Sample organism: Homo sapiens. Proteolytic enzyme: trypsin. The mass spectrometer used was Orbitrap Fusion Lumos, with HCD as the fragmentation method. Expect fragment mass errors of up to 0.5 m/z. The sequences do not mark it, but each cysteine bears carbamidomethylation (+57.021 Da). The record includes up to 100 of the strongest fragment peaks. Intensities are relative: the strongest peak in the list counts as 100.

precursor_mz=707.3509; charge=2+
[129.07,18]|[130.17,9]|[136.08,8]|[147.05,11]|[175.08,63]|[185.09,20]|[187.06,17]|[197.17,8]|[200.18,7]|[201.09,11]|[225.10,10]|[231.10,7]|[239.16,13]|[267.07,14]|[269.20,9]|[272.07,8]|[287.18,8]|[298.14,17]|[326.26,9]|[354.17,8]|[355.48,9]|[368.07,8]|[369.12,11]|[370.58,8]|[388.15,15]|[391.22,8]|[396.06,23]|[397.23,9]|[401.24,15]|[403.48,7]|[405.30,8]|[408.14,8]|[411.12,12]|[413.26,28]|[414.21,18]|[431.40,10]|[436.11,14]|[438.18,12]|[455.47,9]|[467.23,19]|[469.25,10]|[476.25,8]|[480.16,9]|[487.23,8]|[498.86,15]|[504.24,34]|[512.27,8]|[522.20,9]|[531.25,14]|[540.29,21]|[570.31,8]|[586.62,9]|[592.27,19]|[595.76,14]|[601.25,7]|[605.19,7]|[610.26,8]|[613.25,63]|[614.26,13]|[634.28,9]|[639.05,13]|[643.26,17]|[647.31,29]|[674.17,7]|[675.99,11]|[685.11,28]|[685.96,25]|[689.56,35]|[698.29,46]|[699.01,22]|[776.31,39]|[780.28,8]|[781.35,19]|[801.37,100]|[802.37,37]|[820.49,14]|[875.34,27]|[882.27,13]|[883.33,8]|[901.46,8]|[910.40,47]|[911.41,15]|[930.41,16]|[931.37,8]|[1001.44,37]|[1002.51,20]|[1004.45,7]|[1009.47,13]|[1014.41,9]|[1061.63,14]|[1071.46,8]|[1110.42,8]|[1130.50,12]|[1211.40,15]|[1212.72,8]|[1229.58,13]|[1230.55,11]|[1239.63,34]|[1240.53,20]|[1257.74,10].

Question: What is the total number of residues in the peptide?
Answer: It contains 12 residues.

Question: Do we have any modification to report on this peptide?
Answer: Yes. Reportable: formylation on the N-terminus.

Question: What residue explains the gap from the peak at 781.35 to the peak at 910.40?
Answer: The residue matching the gap of 129.05 is glutamate (E), residue mass 129.04.

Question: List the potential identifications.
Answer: (fo)-RVEAEPAEVTER
Chance of being right: 85%

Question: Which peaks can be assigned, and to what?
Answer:
y1 175.08
y3 405.30
y4 504.24
y7 801.37
y7++ 401.24
y8 930.41
y9 1001.44
y10 1130.50
y11 1229.58
b1 185.09
b3 413.26
b5 613.25
b7 781.35
b7++ 391.22
b8 910.40
b9 1009.47
b10 1110.42
b11 1239.63
y3-NH3 388.15
y4-NH3 487.23
b2-NH3 267.07
b3-NH3 396.06
b4-NH3 467.23
precursor-H2O++ 698.29
b5 isotope 614.26
y7 isotope 802.37
b8 isotope 911.41
y8 isotope 931.37
y9 isotope 1002.51
y11 isotope 1230.55
b11 isotope 1240.53

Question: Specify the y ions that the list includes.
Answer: y1, y3, y4, y7, y8, y9, y10 and y11.